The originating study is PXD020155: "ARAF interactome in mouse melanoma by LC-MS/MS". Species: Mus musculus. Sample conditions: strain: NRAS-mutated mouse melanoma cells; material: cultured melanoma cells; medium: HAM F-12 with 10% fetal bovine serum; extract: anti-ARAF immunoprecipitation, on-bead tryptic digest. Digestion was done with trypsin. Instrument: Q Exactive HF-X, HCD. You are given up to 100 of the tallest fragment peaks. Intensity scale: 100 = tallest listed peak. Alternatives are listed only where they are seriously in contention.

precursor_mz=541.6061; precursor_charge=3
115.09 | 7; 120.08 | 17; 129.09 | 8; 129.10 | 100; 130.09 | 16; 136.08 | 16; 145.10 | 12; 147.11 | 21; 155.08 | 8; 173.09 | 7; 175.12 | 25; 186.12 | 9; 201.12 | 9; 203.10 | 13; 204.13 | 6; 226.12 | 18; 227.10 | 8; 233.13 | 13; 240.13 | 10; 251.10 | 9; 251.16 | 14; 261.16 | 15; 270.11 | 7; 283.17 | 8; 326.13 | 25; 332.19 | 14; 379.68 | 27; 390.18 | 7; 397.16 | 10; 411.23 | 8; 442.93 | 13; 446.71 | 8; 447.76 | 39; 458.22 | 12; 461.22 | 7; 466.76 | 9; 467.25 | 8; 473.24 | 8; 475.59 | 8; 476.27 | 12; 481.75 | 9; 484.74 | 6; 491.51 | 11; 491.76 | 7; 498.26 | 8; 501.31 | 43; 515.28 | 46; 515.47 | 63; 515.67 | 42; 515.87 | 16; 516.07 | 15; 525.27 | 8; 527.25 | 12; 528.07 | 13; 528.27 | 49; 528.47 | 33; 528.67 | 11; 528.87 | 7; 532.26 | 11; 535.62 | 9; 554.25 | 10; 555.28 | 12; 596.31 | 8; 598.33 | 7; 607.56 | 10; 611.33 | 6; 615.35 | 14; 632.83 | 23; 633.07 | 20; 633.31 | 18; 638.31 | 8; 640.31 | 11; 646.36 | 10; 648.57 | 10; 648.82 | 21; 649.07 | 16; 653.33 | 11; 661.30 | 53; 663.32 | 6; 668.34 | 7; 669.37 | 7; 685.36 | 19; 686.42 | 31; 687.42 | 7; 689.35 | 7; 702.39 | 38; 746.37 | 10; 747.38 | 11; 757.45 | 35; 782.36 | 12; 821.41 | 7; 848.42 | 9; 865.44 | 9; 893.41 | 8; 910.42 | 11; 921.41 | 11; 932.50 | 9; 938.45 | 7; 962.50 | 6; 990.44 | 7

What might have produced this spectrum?
GGNRFEPYSNPTKR
Assignment confidence: near certain

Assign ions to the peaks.
b6	661.30
y4	501.31
y6	702.39
b7(2+)	379.68
y1	175.12
y6-17	685.36
imm F	120.08
imm Y	136.08
y5	615.35
y4(2+)	251.16
b5	532.26
b8	921.41
y12-17(2+)	746.37
y8(2+)	481.75
y7	865.44
y7-17	848.42
y8-17(2+)	473.24
y5-17	598.33
y11-17(2+)	689.35
b8(2+)	461.22
b9-18	990.44
y8	962.50

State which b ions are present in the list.
b5, b6, b7 and b8.

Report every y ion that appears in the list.
y1, y4, y5, y6, y7 and y8.

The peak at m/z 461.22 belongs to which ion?
That peak, m/z 461.22, is b8(2+): the first 8 residues (GGNRFEPY), charge 2+.

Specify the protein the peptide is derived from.
Heterogeneous nuclear ribonucleoprotein M (Hnrnpm, Q9D0E1), residues 56 to 69.